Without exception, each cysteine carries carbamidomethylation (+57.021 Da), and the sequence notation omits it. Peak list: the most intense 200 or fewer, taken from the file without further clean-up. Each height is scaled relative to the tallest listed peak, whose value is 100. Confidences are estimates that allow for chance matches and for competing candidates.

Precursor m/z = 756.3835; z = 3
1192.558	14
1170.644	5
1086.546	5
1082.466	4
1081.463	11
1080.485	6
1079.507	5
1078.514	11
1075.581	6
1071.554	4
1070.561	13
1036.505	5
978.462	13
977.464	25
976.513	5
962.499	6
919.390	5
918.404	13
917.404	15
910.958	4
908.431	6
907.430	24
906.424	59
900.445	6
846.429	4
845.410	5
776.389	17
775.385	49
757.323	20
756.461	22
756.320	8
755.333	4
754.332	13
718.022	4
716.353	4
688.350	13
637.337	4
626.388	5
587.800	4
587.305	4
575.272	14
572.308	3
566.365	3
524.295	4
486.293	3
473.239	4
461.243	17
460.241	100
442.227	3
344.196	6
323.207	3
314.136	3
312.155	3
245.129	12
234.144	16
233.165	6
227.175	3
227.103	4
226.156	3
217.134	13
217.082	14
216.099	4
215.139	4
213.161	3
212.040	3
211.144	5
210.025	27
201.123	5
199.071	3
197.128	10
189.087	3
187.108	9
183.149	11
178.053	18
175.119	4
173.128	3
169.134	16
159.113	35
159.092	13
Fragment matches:
y2 +SK	234.144
y4 +PE	460.241
y5 +D	575.272
y6 +L	688.350
y7 +S	775.385
y8 +M	906.424
y9 +A	977.464
y10 +T	1078.514
y11 +N	1192.558
b2 +VP	197.128
b3 +F	344.196
b5 +LD	572.308
b8 +KDF	962.499
b9 +I	1075.581
y4-18	442.227
b8-17^2	473.239
a2	169.134
int SL-28	173.128
int ES-28	189.087
int ES-18	199.071
int SL	201.123
int NT	216.099
int ES	217.082
int PF-28	217.134
int PE	227.103
int PF	245.129
int PES	314.136
y4 isotope	461.243
y7 isotope	776.389
y8 isotope	907.430
y8 2nd isotope	908.431
y9 isotope	978.462
y10 isotope	1079.507
Best hit: VPFLDKDFINTAMSLDPESK, probability 0.99
PTMs: none; Precursor mass error: +4.2 ppm; Backbone bonds with an ion: 13 of 19; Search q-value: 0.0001; Measured neutral mass: 2266.129 Da

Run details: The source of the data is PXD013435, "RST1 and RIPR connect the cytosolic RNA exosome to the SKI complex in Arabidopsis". The sample material stems from Arabidopsis thaliana. Sample conditions: strain: Col-0; material: flower buds. Peptides were produced with trypsin as the protease. Acquisition instrument: Q Exactive.